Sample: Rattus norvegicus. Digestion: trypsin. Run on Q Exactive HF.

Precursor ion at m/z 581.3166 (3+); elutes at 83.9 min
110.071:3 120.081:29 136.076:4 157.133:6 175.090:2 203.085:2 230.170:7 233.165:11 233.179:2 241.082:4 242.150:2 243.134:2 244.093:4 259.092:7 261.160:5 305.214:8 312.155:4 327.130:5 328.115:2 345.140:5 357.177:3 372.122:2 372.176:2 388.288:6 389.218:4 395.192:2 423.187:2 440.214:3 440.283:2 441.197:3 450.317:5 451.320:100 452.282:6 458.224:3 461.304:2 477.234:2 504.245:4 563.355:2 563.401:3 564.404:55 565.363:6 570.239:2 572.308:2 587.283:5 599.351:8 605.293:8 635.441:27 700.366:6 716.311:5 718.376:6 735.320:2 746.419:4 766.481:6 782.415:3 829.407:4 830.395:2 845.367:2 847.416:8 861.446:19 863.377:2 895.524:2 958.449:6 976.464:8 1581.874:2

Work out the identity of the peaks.
451.320 -> y1 +K[TMTpro] | 564.404 -> y2 +L | 635.441 -> y3 +A | 766.481 -> y4 +M | 895.524 -> y5 +E | 261.160 -> b2 +FL | 389.218 -> b3 +Q | 504.245 -> b4 +D | 605.293 -> b5 +T | 718.376 -> b6 +I | 847.416 -> b7 +E | 976.464 -> b8 +E | 587.283 -> b5-H2O | 700.366 -> b6-H2O | 829.407 -> b7-H2O | 830.395 -> b7-NH3 | 958.449 -> b8-H2O | 233.165 -> a2 | 175.090 -> internal MA-CO | 203.085 -> internal MA | 241.082 -> internal EE-H2O | 242.150 -> internal LQ | 243.134 -> internal IE | 244.093 -> internal QD | 259.092 -> internal EE | 327.130 -> internal QDT-H2O | 345.140 -> internal QDT | 357.177 -> internal LQD | 372.176 -> internal IEE | 458.224 -> internal LQDT | 120.081 -> imm(F) | 305.214 -> whole tag

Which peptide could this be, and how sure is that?
FLQDTIEEMALK[TMTpro] - confident, 99%